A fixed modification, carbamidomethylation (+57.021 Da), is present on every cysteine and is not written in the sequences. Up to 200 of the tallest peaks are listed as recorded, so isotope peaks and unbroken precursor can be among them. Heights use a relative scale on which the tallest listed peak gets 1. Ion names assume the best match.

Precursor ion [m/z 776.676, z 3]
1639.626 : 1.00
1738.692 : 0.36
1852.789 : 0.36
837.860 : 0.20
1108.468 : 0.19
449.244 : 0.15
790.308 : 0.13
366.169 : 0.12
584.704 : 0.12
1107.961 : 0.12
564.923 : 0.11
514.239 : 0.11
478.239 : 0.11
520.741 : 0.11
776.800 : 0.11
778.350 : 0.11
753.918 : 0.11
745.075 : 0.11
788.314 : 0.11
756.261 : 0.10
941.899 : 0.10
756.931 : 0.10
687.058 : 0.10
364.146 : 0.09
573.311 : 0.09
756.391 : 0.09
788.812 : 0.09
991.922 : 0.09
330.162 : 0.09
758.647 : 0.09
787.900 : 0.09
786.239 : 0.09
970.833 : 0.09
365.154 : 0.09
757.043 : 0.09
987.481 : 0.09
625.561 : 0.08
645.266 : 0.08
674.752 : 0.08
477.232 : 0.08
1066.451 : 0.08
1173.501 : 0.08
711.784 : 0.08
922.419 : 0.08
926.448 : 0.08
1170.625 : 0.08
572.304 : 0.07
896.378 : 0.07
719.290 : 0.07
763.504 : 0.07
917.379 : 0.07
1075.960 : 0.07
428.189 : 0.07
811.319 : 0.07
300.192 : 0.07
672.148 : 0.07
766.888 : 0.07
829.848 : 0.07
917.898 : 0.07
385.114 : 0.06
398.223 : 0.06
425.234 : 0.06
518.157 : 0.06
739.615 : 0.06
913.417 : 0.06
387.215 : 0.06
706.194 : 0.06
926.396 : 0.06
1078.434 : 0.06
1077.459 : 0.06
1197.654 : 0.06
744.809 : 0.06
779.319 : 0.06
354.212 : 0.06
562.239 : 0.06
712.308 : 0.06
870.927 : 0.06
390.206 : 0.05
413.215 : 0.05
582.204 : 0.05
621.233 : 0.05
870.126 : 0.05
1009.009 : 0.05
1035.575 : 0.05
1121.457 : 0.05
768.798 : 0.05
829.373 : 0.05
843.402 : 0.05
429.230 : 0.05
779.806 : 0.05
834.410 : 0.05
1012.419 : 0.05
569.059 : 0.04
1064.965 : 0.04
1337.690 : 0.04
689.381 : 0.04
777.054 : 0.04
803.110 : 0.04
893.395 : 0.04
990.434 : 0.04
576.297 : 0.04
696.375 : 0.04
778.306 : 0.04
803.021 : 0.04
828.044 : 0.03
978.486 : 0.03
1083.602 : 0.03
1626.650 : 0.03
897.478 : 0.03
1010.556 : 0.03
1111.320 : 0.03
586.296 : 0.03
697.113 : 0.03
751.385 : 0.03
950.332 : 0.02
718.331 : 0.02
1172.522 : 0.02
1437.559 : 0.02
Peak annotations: y7+ 843.402; y8+ +M(+15.99) 990.434; y12+ 1437.559; y12++ 719.290; y14+ +SD 1639.626; y15+ +V 1738.692; y16++ +L 926.396; y19++ +SEF 1107.961; b3+ +ISE 330.162; b4+ +F 477.232; b6+ +LV 689.381; b9+ +SDS 978.486; b19++ 1077.459; y6-H2O+ 712.308; y14-H2O++ 811.319; y16-NH3++ 917.898; y19-CH4SO++ 1075.960; b5-H2O+ 572.304; b16-NH3++ 917.379; int(LVS) 300.192; int(SEF) 364.146; y19++ isotope 1108.468
Match: ISEFLVSDSDMNM(+15.99)LDHSSER
Certainty: possible, 55%
Runners-up: ISEFLVSDSDM(+15.99)NMLDHSSER, unlikely, 30%

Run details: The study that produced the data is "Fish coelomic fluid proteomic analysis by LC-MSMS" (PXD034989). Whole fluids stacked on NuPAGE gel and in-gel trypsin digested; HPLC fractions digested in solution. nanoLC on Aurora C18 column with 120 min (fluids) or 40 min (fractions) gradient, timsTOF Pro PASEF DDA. Cleaved with trypsin. Measurements were performed with timsTOF Pro as the instrument.